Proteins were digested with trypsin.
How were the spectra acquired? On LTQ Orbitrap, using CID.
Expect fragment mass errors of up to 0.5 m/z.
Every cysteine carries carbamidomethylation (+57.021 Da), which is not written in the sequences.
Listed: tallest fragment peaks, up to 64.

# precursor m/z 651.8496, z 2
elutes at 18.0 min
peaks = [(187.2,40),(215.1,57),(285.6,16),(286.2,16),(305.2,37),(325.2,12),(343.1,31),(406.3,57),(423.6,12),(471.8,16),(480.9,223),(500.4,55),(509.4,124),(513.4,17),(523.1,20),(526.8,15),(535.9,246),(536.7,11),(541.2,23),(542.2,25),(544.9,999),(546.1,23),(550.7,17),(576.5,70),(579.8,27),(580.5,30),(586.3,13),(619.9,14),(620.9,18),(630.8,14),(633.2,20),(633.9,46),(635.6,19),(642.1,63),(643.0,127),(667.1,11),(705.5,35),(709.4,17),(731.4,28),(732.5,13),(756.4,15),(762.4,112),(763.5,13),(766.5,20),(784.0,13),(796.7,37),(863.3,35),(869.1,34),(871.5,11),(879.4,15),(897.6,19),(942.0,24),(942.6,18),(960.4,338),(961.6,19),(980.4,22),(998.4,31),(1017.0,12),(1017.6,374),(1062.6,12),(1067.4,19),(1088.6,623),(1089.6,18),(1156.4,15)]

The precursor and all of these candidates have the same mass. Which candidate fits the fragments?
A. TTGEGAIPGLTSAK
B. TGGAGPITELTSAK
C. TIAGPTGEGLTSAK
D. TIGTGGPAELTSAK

Answer: C (TIAGPTGEGLTSAK). Number of matched b and y ions: 8 for A, 7 for B, 20 for C and 9 for D.

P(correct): 99%
Fragment assignments: 544.9: y12^2; 1088.6: y12; 1017.6: y11; 960.4: y10; 535.9: y12-H2O^2; 480.9: y10^2; 643.0: p-H2O^2; 509.4: y11^2; 762.4: y8; 576.5: y6; 215.1: b2; 406.3: y4; 187.2: a2; 305.2: y3; 705.5: y7; 863.3: y9; 343.1: b4; 998.4: b11; 580.5: b7-H2O; 541.2: b6; 980.4: b11-H2O; 766.5: b9-H2O; 523.1: b6-H2O; 1089.6: y12 M+1; 763.5: y8 M+1